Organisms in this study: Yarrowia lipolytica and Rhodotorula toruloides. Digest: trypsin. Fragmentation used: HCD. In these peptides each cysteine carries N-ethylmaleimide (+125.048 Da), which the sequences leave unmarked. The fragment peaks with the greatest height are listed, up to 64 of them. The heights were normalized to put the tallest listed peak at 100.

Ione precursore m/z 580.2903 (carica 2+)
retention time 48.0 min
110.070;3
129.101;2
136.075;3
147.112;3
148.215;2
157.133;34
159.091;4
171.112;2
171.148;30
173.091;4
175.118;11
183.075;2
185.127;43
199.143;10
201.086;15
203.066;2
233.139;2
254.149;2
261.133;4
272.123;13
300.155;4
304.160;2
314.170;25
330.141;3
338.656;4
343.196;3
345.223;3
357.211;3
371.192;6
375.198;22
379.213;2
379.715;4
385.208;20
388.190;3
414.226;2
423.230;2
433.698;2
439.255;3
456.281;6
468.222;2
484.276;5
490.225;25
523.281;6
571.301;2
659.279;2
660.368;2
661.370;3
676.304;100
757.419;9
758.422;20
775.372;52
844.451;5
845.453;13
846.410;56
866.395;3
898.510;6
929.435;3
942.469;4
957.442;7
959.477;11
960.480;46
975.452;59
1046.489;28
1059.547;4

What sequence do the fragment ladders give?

Neutral mass 1158.566 Da (precursor m/z 580.2903, 2+).

y ions in order from the C-terminus, measured from water plus a proton (19.018):
y1 175.118: +156.100 = R
y2 304.160: +129.042 = E
y3 375.198: +71.038 = A
y4 490.225: +115.027 = D
y5 676.304: +186.079 = W
y6 775.372: +99.068 = V
y7 846.410: +71.038 = A
y8 975.452: +129.042 = E
y9 1046.489: +71.037 = A
MH+ minus the last y ion: 113.08 = L/I

b series, N-terminal end first, starting from the mass of a proton (1.007):
b2 185.127: +184.120 = perhaps A + L/I (order unknown)
b3 314.170: +129.043 = E
b4 385.208: +71.038 = A
b5 484.276: +99.068 = V

The spectrum matches LAEAVWDAER, whose calculated mass is 1158.567 Da. The ladders do not distinguish L from I.

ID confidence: high
Explained peaks:
157.133	a2
159.091	imm W
171.112	internal AV
173.091	internal AE-CO
175.118	y1
183.075	internal AE-H2O
185.127	b2
201.086	internal AE
272.123	internal AEA
300.155	internal EAV
304.160	y2
314.170	b3
330.141	y5-NH3²⁺
338.656	y5²⁺
357.211	a4
371.192	internal AEAV
375.198	y3
385.208	b4
388.190	y6²⁺
456.281	a5
484.276	b5
490.225	y4
659.279	y5-NH3
676.304	y5
775.372	y6
846.410	y7
957.442	y8-H2O
975.452	y8
1046.489	y9